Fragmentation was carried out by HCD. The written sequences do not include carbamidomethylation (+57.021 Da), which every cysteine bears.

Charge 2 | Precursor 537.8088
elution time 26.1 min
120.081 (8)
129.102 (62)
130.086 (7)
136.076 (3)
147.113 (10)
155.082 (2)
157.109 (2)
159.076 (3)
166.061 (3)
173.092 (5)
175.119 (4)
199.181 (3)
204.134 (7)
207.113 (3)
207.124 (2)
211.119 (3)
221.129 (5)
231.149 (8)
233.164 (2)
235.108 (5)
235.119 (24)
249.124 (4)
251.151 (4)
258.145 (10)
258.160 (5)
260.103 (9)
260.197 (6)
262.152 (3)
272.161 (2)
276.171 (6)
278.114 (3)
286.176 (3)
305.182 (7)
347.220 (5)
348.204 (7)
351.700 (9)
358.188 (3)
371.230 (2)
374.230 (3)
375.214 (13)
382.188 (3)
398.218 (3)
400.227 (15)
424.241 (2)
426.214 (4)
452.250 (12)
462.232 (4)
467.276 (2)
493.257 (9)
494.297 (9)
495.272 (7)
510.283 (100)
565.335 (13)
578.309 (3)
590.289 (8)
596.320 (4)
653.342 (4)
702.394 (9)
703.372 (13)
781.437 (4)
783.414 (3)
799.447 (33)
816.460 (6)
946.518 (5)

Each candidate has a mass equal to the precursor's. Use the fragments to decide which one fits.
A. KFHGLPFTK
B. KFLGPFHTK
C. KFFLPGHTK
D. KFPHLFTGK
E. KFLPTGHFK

D, peptide KFPHLFTGK. Number of matched b and y ions: 5 for A, 5 for B, 5 for C, 12 for D and 6 for E.

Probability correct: 0.99
Matched peaks: 120.081 F immonium; 129.102 y1-H2O; 130.086 y1-NH3; 147.113 y1; 159.076 internal-TG; 204.134 y2; 207.124 internal-PH-CO; 221.129 internal-FT-CO; 235.119 internal-PH; 249.124 internal-FT; 251.151 internal-HL; 258.160 b2-H2O; 276.171 b2; 305.182 y3; 348.204 internal-PHL; 351.700 y6^2; 382.188 internal-FPH; 398.218 internal-HLF; 400.227 y7^2; 452.250 y4; 493.257 b4-NH3; 495.272 internal-FPHL; 510.283 b4; 565.335 y5; 596.320 internal-PHLFT; 653.342 internal-PHLFTG; 702.394 y6; 781.437 y7-H2O; 799.447 y7; 946.518 y8